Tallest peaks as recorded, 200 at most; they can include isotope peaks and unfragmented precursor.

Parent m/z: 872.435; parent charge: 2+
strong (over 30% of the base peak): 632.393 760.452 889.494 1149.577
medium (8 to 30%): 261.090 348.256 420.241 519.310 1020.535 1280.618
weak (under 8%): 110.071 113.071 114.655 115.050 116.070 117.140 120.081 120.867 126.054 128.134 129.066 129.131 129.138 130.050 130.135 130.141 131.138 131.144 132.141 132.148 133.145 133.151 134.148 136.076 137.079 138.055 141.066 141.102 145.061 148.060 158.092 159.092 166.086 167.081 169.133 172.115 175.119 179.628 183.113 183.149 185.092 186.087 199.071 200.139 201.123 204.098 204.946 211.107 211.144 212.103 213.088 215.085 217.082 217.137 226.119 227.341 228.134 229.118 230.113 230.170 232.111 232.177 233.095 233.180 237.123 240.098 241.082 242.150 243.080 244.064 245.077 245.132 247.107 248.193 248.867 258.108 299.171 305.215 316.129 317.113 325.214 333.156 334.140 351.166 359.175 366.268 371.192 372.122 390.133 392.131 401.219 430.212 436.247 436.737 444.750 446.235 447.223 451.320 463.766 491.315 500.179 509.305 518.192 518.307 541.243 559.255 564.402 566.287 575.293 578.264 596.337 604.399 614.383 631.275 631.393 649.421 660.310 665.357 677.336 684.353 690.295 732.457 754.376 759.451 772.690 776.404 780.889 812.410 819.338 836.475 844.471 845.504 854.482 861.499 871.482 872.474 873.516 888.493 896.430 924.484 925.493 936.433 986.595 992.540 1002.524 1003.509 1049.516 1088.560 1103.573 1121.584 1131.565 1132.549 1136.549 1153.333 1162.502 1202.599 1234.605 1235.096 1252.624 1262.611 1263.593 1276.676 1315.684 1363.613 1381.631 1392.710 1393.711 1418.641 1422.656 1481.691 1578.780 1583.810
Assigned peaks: 120.08 = Imm-F; 128.13 = reporter; 129.13 = reporter; 129.14 = reporter; 130.14 = reporter; 130.14 = reporter; 131.14 = reporter; 131.14 = reporter; 132.14 = reporter; 132.15 = reporter; 133.15 = reporter; 133.15 = reporter; 134.15 = reporter; 158.09 = internal NA-CO; 166.09 = y(1); 186.09 = internal NA; 200.14 = internal LN-CO; 217.14 = internal ML-CO; 228.13 = internal LN; 230.11 = internal QE-CO; 233.10 = internal EM-CO; 237.12 = y(2); 240.10 = internal QE-H2O; 242.15 = internal LQ; 243.08 = internal EM-H2O; 245.13 = internal ML; 258.11 = internal QE; 261.09 = internal EM; 299.17 = internal LNA; 305.22 = whole tag; 333.16 = y(3)-H2O; 334.14 = y(3)-NH3; 351.17 = y(3); 359.18 = internal MLN; 371.19 = internal LQE; 372.12 = internal EME-H2O; 390.13 = internal EME; 392.13 = internal MEM; 420.24 = b(1); 430.21 = internal MLNA; 447.22 = y(4)-NH3; 491.32 = a(2); 518.19 = internal QEME; 519.31 = b(2); 578.26 = y(5)-NH3; 604.40 = a(3); 614.38 = b(3)-H2O; 632.39 = b(3); 732.46 = a(4); 760.45 = b(4); 861.50 = a(5); 889.49 = b(5); 992.54 = a(6); 1002.52 = b(6)-H2O; 1003.51 = b(6)-NH3; 1020.54 = b(6); 1121.58 = a(7); 1131.57 = b(7)-H2O; 1132.55 = b(7)-NH3; 1149.58 = b(7); 1252.62 = a(8); 1262.61 = b(8)-H2O; 1263.59 = b(8)-NH3; 1280.62 = b(8); 1578.78 = b(11)
Top hit: (+304.21)-DVLQEMEMLNAF (99%)
PTMs: a TMTpro tag on the N-terminus | Elemental formula: C70[13C]7H123N15[15N]2O24S2 | Intensity explained: 82% | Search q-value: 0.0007 | Neutral mass: 1742.855 Da | Termini: one end was not made by the enzyme | Residues the ladder does not order: none

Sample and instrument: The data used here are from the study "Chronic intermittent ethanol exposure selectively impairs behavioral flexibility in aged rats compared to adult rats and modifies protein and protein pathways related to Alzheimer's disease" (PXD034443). The sample was prepared from Rattus norvegicus. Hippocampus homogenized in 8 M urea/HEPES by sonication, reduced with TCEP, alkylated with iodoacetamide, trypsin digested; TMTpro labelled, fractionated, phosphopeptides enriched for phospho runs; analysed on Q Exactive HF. Recorded for this sample: material: hippocampus; time: aged (70 weeks old at start); tmt mix: ethanol gavage and water gavage rats; fraction: 20. Proteins were cut into peptides with trypsin. Which instrument? Q Exactive HF.